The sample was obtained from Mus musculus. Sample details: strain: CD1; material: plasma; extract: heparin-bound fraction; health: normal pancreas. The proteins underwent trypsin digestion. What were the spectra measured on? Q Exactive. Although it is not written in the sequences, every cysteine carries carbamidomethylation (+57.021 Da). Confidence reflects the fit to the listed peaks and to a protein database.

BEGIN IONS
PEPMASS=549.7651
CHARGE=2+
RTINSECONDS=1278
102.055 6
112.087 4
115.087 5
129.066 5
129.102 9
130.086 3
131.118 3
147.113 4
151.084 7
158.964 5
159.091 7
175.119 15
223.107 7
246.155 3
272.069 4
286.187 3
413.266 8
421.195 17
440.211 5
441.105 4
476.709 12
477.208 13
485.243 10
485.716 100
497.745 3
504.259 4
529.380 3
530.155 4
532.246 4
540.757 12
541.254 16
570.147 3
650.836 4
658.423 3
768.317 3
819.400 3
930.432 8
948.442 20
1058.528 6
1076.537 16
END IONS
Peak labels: 541.254: p-NH3++; 477.208: b7++ iso1; 540.757: p-H2O++; 476.709: b7++; 485.243: y7++; 129.102: y1-H2O; 102.055: a1; 147.113: y1; 272.069: b2-H2O; 112.087: imm. R-NH3; 441.105: b3; 529.380: y4; 658.423: y5; 130.086: y1-NH3; 570.147: b4; 286.187: y2-NH3
Suggested sequence: ECEEIIRK plus a sodium ion in place of a proton (+21.982 Da), site not determined
Chance of being right: 90%
Other possibilities: none close
Taxon: Mus musculus
Measured neutral mass: 1097.516 Da